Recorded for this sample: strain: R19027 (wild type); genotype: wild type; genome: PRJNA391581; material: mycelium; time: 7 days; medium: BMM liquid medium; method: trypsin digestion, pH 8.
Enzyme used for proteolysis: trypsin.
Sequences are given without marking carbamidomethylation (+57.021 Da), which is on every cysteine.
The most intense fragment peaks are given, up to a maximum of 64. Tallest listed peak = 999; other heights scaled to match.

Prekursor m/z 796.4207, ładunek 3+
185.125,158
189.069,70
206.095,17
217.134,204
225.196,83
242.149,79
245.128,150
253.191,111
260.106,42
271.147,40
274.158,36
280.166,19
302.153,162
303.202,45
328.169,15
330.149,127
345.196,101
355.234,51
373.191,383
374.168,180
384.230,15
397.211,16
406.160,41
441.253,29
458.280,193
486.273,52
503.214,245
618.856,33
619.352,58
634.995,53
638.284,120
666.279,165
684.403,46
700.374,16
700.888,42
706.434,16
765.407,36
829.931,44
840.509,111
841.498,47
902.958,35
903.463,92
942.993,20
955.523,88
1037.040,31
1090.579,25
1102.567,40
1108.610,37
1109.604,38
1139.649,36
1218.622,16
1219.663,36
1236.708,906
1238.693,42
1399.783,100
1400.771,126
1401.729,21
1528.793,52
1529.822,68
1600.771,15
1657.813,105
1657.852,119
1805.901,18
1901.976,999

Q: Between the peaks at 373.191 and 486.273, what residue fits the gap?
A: The residue matching the gap of 113.082 is leucine or isoleucine (L/I), residue mass 113.084.

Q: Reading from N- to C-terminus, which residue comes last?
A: Lysine, K.

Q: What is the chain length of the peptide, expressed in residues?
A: Peptide length = 23 residues.

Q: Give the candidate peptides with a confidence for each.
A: AIMGLPFEEYPAIDRPAGGVGVK
Estimated probability: 0.98
Runners-up: none

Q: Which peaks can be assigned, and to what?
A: b2 at 185.13, int MG at 189.07, int PF-CO at 217.13, int PF at 245.13, int IMG at 302.15, y3 at 303.20, a4 at 345.20, b4 at 373.19, int PFE at 374.17, int PAID at 397.21, int FEE at 406.16, a5 at 458.28, b5 at 486.27, int PFEE at 503.21, y13++ at 618.86, int PFEEY at 666.28, y8 at 684.40, y9 at 840.51, y17++ at 902.96, y10 at 955.52, y12 at 1139.65, y13-NH3 at 1219.66, y13 at 1236.71, y14 at 1399.78, y15 at 1528.79, y16 at 1657.85, y18 at 1901.98

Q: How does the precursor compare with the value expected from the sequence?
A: Error +2.0 ppm vs. calculated m/z 796.4191.

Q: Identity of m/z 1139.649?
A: Identity of m/z 1139.649: y12 - the last 12 residues (AIDRPAGGVGVK), charge 1+.

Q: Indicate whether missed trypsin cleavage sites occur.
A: None present.